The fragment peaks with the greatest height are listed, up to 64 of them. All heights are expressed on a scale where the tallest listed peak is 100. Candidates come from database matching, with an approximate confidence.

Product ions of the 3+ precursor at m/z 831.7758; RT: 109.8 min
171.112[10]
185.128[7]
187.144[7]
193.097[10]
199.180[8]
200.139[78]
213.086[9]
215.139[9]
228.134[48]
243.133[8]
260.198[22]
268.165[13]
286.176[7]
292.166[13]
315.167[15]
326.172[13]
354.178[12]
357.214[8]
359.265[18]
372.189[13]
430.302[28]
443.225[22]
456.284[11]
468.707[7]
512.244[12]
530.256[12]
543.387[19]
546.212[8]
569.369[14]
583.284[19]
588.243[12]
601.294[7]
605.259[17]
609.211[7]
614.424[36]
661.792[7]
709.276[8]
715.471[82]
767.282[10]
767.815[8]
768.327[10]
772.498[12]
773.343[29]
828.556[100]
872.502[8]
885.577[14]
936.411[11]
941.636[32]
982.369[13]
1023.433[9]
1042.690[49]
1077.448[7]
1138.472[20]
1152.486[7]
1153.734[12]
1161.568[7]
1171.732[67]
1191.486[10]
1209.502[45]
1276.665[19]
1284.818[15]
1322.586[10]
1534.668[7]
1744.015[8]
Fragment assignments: y2 260.198, y3 359.265, y4 430.302, y5 543.387, y6 614.424, y7 715.471, y8 828.556, y9 941.636, y10 1042.690, y11 1171.732, y12 1284.818, b2 228.134, b3 315.167, b4 372.189, b5 443.225, b6 530.256, b7 601.294, b9 773.343, b10 936.411, b11 1023.433, b12 1138.472, b13 1209.502, b14 1322.586, b4-H2O 354.178, b6-H2O 512.244, b7-H2O 583.284, b13-H2O 1191.486, b16-H2O 1534.668, a2 200.139, internal AV 171.112, internal AI 185.128, internal TL-CO 187.144, internal TL 215.139, internal IE 243.133, internal LTA-H2O 268.165, internal LTA 286.176, internal TAIA 357.214
First choice: [+57.0215]-AVSGASAGDYSDAIETLLTAIAVIK
Est. probability: 70%
Observed mass: 2492.306 Da

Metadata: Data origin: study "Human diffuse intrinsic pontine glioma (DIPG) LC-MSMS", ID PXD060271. The specimen is from Homo sapiens. Digestion protease: trypsin. For these measurements the instrument was Q Exactive HF and fragmentation was done by HCD.